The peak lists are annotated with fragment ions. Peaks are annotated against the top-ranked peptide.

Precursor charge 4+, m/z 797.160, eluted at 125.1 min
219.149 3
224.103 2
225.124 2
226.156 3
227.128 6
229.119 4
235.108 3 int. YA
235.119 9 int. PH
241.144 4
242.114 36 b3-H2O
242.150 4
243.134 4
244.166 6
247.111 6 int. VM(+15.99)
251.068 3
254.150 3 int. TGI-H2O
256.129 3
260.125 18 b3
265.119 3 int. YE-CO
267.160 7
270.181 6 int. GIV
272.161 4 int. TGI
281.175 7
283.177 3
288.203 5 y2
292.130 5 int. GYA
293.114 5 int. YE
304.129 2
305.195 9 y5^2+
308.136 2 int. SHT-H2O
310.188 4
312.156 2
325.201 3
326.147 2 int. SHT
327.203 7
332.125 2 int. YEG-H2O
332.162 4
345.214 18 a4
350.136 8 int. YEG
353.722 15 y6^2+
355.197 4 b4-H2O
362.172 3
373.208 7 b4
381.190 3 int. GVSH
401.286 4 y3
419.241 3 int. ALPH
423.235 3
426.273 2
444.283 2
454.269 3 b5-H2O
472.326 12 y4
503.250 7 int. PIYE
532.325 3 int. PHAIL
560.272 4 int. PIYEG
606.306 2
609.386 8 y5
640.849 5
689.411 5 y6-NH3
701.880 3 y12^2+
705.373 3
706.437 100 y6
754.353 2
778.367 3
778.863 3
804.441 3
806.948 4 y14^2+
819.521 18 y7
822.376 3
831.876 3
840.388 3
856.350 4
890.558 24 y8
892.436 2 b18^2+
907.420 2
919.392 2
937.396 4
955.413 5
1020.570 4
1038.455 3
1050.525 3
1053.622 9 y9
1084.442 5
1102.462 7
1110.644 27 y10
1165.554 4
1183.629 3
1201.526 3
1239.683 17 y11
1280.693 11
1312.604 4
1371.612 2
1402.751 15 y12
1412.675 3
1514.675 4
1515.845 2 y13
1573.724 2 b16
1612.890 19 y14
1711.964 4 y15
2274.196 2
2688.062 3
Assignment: TTGIVM(+15.99)DSGDGVSHTVPIYEGYALPHAILR
Conf.: 0.45
Not ruled out: TTGIVMDSGDGVSH(+15.99)TVPIYEGYALPHAILR (0.10); TTGIVMDSGDGVSH(+15.99)TVPIYEGYALPHAIIR (0.10); TTGIVFDSGDGVSHTVPIYEGYALPHAILR (0.05); something unlisted (0.30)
Precursor neutral mass: 3184.611 Da

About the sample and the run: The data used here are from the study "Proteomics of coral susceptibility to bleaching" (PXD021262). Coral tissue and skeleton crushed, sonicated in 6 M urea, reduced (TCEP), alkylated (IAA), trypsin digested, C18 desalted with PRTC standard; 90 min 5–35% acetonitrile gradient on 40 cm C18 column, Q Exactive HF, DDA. Protease for the digest: trypsin. Fragmentation by HCD.